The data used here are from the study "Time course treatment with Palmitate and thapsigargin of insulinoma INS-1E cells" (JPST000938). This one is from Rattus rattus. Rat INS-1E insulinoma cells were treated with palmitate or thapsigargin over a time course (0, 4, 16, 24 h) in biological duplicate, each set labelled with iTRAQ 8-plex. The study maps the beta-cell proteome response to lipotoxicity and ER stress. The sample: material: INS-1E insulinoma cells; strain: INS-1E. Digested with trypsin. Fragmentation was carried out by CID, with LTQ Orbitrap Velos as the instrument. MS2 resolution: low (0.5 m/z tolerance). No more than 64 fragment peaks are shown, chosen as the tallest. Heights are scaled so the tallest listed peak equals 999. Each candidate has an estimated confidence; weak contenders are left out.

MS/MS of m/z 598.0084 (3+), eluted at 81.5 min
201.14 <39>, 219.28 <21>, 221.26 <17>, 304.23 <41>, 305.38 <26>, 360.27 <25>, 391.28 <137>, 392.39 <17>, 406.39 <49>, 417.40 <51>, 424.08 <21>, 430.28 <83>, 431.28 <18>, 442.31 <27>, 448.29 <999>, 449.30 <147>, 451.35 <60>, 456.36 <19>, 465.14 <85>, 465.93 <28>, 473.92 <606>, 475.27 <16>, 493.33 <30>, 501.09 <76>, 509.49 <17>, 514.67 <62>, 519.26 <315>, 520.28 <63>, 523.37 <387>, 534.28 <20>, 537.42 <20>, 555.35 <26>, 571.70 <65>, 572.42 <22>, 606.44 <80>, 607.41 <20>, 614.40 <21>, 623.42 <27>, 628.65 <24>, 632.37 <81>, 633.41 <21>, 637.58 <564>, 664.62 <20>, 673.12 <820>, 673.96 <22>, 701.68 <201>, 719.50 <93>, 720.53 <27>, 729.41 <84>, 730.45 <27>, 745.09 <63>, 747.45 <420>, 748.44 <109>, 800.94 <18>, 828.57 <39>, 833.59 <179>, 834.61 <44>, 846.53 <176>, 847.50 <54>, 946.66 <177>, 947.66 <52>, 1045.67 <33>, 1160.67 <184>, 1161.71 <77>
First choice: [+304.2054]-TSLLNLVDLAGSER
ID confidence: 99%
Other contenders: n/a
Mass error: -0.6 ppm | Share of listed intensity explained: 88% | From protein: Kinesin-like protein KIF15 (Kif15, Q7TSP2) | Neutral mass: 1791.003 Da | Stretches of unproven order: E13-R14
Interpreted peaks:
201.14 <39> [unassigned], 219.28 <21> [unassigned], 221.26 <17> [unassigned], 304.23 <41> [y2], 305.38 <26> [unassigned], 360.27 <25> [unassigned], 391.28 <137> [y3], 392.39 <17> [y3 iso1], 406.39 <49> [b1], 417.40 <51> [unassigned], 424.08 <21> [unassigned], 430.28 <83> [y4-18], 431.28 <18> [unassigned], 442.31 <27> [unassigned], 448.29 <999> [y4], 449.30 <147> [y4 iso1], 451.35 <60> [unassigned], 456.36 <19> [unassigned], 465.14 <85> [unassigned], 465.93 <28> [unassigned], 473.92 <606> [b6(2+)], 475.27 <16> [unassigned], 493.33 <30> [b2], 501.09 <76> [unassigned], 509.49 <17> [unassigned], 514.67 <62> [unassigned], 519.26 <315> [y5], 520.28 <63> [y5 iso1], 523.37 <387> [b7(2+)], 534.28 <20> [unassigned], 537.42 <20> [y10(2+)], 555.35 <26> [unassigned], 571.70 <65> [unassigned], 572.42 <22> [unassigned], 606.44 <80> [b3], 607.41 <20> [b3 iso1], 614.40 <21> [y6-18], 623.42 <27> [unassigned], 628.65 <24> [unassigned], 632.37 <81> [y6], 633.41 <21> [y6 iso1], 637.58 <564> [b9(2+)], 664.62 <20> [unassigned], 673.12 <820> [b10(2+)], 673.96 <22> [unassigned], 701.68 <201> [b11(2+)], 719.50 <93> [b4], 720.53 <27> [b4 iso1], 729.41 <84> [y7-18], 730.45 <27> [unassigned], 745.09 <63> [b12(2+)], 747.45 <420> [y7], 748.44 <109> [y7 iso1], 800.94 <18> [unassigned], 828.57 <39> [unassigned], 833.59 <179> [b5], 834.61 <44> [b5 iso1], 846.53 <176> [y8], 847.50 <54> [y8 iso1], 946.66 <177> [b6], 947.66 <52> [b6 iso1], 1045.67 <33> [b7], 1160.67 <184> [b8], 1161.71 <77> [b8 iso1]